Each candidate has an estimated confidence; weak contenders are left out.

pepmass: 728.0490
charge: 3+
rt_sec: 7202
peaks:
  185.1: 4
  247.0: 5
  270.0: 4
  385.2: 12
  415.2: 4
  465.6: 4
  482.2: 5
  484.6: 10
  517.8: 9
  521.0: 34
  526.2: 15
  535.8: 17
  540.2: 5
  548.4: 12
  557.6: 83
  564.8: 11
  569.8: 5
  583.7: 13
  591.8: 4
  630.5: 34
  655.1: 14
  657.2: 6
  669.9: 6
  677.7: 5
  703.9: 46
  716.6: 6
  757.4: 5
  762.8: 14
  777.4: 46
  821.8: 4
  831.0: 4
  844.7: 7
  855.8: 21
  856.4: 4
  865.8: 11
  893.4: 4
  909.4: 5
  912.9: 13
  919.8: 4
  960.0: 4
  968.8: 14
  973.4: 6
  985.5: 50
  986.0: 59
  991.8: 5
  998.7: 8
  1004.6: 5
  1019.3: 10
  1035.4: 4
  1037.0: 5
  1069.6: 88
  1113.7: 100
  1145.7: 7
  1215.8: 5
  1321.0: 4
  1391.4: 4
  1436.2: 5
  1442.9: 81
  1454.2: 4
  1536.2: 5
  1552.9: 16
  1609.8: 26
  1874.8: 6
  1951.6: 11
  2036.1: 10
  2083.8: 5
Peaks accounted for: {"630.5": "y6", "844.7": "y8 +DV", "1113.7": "y11 +PDG", "557.6": "y11++", "986.0": "y18++", "1035.4": "y19++ +V", "1069.6": "b9", "583.7": "b10++ +P", "669.9": "b12++ +DG", "1552.9": "b14 +DV", "1609.8": "b15 +G", "855.8": "b16++ +T", "912.9": "b17++ +L", "968.8": "b18++ +L", "2036.1": "b19 +V", "548.4": "y11-H2O++", "960.0": "b18-H2O++"}
Proposed sequence: IVDENFHDVPDGDVGTLLVK [high, 99%]
Molecular formula: C97H152N24O33; Precursor error: +13.6 ppm; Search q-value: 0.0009; Source protein: Benzoate-CoA ligase (bclA, A0A975BKL5); Observed mass: 2181.125 Da; Order not shown by the fragments: D3-V9, D11-G12, D13-V14

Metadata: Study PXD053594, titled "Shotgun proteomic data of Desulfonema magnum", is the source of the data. Sample from Desulfonema magnum str. Montpellier. Recorded for this sample: material: cells; medium: 4-hydroxybenzoate; extract: whole-cell lysate, in-solution tryptic digest (shotgun). Protein cleavage by trypsin. Instrument | Bruker Daltonics amaZon series. Low-resolution MS/MS; allow 0.5 m/z on fragment masses.